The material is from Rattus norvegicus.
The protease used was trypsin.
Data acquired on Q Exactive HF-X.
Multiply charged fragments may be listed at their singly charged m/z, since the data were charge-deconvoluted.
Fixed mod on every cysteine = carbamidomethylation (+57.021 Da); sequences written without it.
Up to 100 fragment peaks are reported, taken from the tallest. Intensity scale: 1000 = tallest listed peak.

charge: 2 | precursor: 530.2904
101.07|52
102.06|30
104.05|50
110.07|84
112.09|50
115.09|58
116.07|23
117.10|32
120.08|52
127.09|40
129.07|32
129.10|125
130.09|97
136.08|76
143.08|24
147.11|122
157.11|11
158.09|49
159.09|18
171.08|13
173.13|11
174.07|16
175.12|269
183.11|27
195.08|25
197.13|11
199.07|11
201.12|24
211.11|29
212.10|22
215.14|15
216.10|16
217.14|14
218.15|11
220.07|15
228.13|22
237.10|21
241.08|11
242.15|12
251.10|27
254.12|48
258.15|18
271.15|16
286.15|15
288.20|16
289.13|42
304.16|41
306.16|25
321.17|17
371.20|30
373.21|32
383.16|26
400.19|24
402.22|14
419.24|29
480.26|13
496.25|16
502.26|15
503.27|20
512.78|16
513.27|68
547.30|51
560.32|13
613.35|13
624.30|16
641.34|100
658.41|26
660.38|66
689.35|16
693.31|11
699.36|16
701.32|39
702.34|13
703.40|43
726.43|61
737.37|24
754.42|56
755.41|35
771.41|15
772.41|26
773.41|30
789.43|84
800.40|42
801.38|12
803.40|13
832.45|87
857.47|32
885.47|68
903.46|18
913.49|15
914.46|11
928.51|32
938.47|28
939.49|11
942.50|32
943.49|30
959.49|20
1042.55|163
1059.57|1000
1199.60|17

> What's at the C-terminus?
That is arginine (R).

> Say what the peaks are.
{"175.12": "y1", "306.16": "y2", "419.24": "y3", "547.30": "y4", "660.38": "y5", "789.43": "y6", "271.15": "b2", "400.19": "b3", "513.27": "b4", "641.34": "b5", "321.17": "b5++", "754.42": "b6", "885.47": "b7", "158.09": "y1-NH3", "289.13": "y2-NH3", "402.22": "y3-NH3", "771.41": "y6-H2O", "772.41": "y6-NH3", "928.51": "y7-NH3", "254.12": "b2-NH3", "383.16": "b3-NH3", "496.25": "b4-NH3", "624.30": "b5-NH3", "726.43": "a6", "857.47": "a7", "1059.57": "precursor", "101.07": "imm(Q)", "102.06": "imm(E)", "104.05": "imm(M)", "112.09": "imm(R-NH3)"}

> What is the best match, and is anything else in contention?
- NRELQIMR (prob. 99%)

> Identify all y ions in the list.
y1, y2, y3, y4, y5 and y6.